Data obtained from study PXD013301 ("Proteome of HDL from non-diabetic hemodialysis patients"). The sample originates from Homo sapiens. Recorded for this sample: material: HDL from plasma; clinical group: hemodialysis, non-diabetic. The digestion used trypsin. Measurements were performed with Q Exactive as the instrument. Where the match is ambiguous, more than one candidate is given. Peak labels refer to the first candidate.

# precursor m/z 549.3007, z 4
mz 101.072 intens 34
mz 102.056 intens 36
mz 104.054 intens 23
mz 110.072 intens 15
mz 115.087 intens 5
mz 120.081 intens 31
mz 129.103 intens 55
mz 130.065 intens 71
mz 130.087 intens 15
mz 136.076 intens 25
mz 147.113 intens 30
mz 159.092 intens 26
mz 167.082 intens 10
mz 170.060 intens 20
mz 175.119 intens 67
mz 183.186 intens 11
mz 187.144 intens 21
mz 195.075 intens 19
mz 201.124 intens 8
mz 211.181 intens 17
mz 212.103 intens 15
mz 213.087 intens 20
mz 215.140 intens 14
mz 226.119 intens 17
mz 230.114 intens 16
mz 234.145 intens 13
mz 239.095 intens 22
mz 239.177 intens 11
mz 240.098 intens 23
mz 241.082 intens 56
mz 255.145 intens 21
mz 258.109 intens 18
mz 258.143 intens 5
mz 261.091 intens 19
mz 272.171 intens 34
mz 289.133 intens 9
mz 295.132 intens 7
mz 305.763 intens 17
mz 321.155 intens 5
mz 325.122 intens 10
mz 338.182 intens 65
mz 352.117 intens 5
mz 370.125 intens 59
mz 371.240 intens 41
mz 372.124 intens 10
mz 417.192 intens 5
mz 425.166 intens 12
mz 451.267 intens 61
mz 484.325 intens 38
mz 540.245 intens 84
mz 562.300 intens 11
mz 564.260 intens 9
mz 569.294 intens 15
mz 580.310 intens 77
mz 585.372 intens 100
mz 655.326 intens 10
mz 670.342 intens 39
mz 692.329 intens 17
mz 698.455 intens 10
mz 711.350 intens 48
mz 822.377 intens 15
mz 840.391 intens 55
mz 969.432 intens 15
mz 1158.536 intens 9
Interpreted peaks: 175.119 = y1 +R, 272.171 = y2 +P, 371.240 = y3 +V, 484.325 = y4 +L, 585.372 = y5 +T, 698.455 = y6 +L, 289.133 = b2 +C[Carbamidomethyl]K, 417.192 = b3 +Q, 564.260 = b4 +F, 1158.536 = b9, 692.329 = b11++ +PQ, 255.145 = y2-NH3, 101.072 = imm(Q), 102.056 = imm(E), 110.072 = imm(H), 120.081 = imm(F)
Sequence: C[Carbamidomethyl]KQFVEQHTPQLLTLVPR [0.99]
Modified residues: carbamidomethylation on C1
Formula: C98H160N28O27S
Calculated mass: 2193.1728 Da
Error: +0.4 ppm
Protein: Pulmonary surfactant-associated protein B (SFTPB, P07988)
Location: 335-352
Species: Homo sapiens